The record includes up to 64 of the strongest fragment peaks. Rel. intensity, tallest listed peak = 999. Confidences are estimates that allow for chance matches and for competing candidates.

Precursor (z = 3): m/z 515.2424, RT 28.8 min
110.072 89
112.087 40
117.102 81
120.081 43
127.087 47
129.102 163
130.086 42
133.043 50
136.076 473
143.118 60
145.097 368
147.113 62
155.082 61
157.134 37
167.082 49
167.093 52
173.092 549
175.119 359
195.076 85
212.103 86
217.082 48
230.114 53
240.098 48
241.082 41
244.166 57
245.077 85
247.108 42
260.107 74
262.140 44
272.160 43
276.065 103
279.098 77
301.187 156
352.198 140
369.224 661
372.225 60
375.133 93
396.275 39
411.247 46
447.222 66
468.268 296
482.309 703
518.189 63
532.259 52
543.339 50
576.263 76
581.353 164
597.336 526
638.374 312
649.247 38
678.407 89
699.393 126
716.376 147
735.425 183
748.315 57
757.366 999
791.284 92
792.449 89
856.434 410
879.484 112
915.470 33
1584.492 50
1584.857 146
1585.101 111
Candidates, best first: {"QEYDESGPGIVH(+57.02)R": 0.70}
Ions assigned: 136.076 = imm. Y; 175.119 = y1; 638.374 = y5; 468.268 = y3; 735.425 = y6; 581.353 = y4; 879.484 = y8; 791.284 = b7-H2O; 792.449 = y7; 110.072 = imm. H; 212.103 = internal-GPG; 518.189 = b4-H2O; 230.114 = a2; 240.098 = b2-H2O; 241.082 = b2-NH3; 112.087 = imm. R-NH3

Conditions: Material from Schistosoma mansoni was analysed. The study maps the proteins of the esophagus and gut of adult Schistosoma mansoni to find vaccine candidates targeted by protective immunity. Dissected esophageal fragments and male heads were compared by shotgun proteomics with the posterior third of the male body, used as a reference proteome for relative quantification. Sample conditions: material: esophageal fragment; time: adult, 45 days after mouse infection. The protease here was trypsin.